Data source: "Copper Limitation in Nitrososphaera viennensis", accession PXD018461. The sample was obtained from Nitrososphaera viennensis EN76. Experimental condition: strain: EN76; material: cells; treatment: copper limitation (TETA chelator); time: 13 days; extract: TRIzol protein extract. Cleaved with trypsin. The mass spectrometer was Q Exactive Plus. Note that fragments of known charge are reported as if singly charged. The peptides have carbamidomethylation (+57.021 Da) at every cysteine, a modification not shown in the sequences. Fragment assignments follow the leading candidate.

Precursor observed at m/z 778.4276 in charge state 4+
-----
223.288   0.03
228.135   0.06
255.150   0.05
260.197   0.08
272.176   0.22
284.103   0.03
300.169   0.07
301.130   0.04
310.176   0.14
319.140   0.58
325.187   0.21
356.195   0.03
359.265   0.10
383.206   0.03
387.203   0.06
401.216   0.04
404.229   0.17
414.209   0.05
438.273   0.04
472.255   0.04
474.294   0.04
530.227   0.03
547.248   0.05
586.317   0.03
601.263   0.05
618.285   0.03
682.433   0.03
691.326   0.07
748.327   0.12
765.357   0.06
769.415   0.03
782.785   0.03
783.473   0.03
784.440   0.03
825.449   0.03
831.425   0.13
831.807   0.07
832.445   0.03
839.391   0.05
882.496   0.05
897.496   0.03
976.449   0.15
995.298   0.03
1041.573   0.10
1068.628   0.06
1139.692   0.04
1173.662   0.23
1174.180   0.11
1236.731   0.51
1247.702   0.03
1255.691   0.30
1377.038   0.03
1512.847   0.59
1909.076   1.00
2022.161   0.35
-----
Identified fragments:
260.197  y(2) +IK
359.265  y(3) +V
474.294  y(4) +D
1909.076  y(18)
2022.161  y(19) +L
782.785  y(22) 3+ +PNL
831.807  y(23) 3+ +F
319.140  b(3) +FGN
547.248  b(5) +ID
618.285  b(6) +A
765.357  b(7) +F
976.449  b(9) +PN
301.130  b(3)-H2O
414.209  b(4)-H2O
530.227  b(5)-NH3
601.263  b(6)-NH3
748.327  b(7)-NH3
228.135  internal-NI
325.187  internal-PNL
383.206  internal-REP
438.273  internal-PNLL
472.255  internal-FPNL
ID: FGNIDAFPNLLGGGLAVKEEREPLVDVIK
P(correct): 90%
Modifications: none; Formula: C142H228N36O42; Theoretical neutral mass: 3109.6812 Da; Mass error: +0.0 ppm; Explained intensity: 49%; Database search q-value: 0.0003; Organism: Nitrososphaera viennensis; Residues whose order the peaks leave open: F1-N3, I4-D5, P8-N9, G12-V25, I28-K29